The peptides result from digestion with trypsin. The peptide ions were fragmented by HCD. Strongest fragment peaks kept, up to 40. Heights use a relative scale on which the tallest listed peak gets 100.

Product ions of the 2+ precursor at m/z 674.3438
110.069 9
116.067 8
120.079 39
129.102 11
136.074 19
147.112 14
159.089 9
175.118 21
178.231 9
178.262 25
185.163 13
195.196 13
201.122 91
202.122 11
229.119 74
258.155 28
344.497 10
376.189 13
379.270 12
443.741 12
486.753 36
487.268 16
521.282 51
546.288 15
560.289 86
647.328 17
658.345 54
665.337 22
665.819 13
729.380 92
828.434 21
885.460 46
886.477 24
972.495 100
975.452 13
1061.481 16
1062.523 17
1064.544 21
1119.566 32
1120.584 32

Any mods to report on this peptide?
Negative.

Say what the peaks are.
m/z 175.118: y1
m/z 521.282: y5
m/z 658.345: y6
m/z 729.380: y7
m/z 828.434: y8
m/z 885.460: y9
m/z 972.495: y10
m/z 486.753: y10++
m/z 1119.566: y11
m/z 560.289: y11++
m/z 229.119: b2
m/z 376.189: b3
m/z 201.122: a2
m/z 665.337: precursor-H2O++
m/z 665.819: precursor-NH3++
m/z 110.069: H immonium
m/z 120.079: F immonium

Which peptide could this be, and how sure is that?
1. DLFSGVAHGFAAR (99%)

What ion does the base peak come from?
You are looking at y10 at m/z 972.495, which corresponds to the last 10 residues (SGVAHGFAAR), charge 1+.

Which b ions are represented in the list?
b2 and b3.

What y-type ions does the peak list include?
y1, y5, y6, y7, y8, y9, y10 and y11.